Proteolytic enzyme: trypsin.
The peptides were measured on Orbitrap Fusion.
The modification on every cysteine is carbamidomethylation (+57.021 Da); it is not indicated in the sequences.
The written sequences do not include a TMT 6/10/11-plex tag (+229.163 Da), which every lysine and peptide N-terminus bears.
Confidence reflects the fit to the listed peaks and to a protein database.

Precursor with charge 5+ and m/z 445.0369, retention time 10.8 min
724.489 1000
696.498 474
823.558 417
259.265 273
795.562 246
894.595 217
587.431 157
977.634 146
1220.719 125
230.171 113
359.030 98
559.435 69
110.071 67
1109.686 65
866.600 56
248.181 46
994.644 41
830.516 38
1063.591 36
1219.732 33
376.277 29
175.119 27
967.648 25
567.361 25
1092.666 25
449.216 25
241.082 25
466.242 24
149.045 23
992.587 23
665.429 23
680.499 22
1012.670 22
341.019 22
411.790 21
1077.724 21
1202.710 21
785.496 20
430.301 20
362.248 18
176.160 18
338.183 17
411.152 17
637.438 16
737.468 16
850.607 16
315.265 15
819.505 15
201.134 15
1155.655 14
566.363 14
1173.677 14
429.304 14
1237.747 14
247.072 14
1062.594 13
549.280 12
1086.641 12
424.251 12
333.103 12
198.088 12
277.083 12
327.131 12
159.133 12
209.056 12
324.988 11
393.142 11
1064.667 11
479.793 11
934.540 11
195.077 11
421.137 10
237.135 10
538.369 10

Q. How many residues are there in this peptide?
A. Residues: 15.

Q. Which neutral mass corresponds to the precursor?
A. 2220.148 Da [(m/z − 1.00728) × 5].

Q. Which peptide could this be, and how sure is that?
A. KHVATNQEGGQM(ox)QYR, probability 99%

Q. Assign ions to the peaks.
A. 110.071: H immonium | 175.119: y1 | 230.171: whole tag | 237.135: HV internal | 338.183: y2 | 449.216: y3-NH3 | 466.242: y3 | 549.280: y4-CH4SO | 559.435: a1 | 587.431: b1 | 696.498: a2 | 724.489: b2 | 795.562: a3 | 823.558: b3 | 866.600: a4 | 894.595: b4 | 977.634: b5-H2O | 1092.666: b6-NH3 | 1109.686: b6 | 1219.732: b7-H2O | 1220.719: b7-NH3 | 1237.747: b7

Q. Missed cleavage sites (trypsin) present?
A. The count is 1, after K1.

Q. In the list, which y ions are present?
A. y1, y2 and y3.

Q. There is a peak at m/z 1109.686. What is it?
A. m/z 1109.686 corresponds to b6, i.e. the first 6 residues (KHVATN), charge 1+.

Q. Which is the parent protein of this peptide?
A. Catalase X (katX, P94377), residues 393 to 407.